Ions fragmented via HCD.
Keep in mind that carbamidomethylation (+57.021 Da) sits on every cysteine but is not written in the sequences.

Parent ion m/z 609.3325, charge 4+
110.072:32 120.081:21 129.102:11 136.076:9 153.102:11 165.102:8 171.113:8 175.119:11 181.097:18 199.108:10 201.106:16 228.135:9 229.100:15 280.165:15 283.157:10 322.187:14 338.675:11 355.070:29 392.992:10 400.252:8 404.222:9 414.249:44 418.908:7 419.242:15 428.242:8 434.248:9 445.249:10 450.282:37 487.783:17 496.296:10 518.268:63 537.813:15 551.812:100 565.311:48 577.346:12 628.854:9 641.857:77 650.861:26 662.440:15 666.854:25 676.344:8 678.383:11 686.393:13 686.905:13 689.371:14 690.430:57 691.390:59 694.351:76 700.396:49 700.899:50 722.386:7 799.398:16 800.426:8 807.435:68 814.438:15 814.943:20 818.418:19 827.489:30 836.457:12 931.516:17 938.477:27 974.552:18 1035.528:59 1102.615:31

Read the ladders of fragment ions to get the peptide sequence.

The precursor m/z of 609.3325 at charge 4+ translates to a neutral mass of 2433.301 Da.

Reading from the C-terminal end, the y series starts at water plus a proton (19.018):
y1 175.119: +156.101 = R
y2 322.187: +147.068 = F
y3 450.282: +128.095 = K
y4 565.311: +115.029 = D
y5 694.351: +129.040 = E
y6 807.435: +113.084 = L/I
y7 938.477: +131.042 = M
y8 1035.528: +97.051 = P
From: last y ion; to: whole peptide (MH+); difference: 1398.78 = a gap that this step does not resolve

The b ions, taken from the N-terminus, build up from a proton (1.007):
b 577.346: +576.339 = a gap that this step does not resolve
b 690.430: +113.084 = L/I
b 827.489: +137.059 = H
b 974.552: +147.063 = F
b 1102.615: +128.063 = Q

Between the cleavages of b 1102.615 and y 1035.528, by the precursor mass: 297.17 = a gap that this step does not resolve

The steps fix [gap 576.339]LHFQ[gap 297.17]PMLEDKFR, where a mass stands for residues that they leave open. L = Leu or Ile.

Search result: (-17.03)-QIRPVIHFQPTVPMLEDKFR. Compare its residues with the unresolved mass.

The gap of 576.339 is (-17.03)-QIRPV, calculated 576.338.
The gap of 297.17 is PTV, calculated 297.169.
Calculated mass 2433.299 Da; observed 2433.301 Da.

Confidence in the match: 0.99
Fragment matches:
mz,ion
110.07,Imm-H
120.08,Imm-F
171.11,internal PT-CO
175.12,y1
181.10,internal PT-H2O
199.11,internal PT
201.11,internal PM-CO
229.10,internal PM
283.16,y4^2
322.19,y2
338.68,y5-H2O^2
404.22,y6^2
414.25,b7^2
434.25,b11^3
450.28,y3
487.78,b8^2
518.27,y8^2
551.81,b9^2
565.31,y4
577.35,b5
641.86,b11-H2O^2
650.86,b11^2
666.85,y11^2
676.34,y5-H2O
690.43,b6
691.39,b12-H2O^2
694.35,y5
700.40,b12^2
700.90,b12^2 13C
807.44,y6
814.44,b14^2
814.94,b14^2 13C
827.49,b7
938.48,y7
974.55,b8
1035.53,y8
1102.62,b9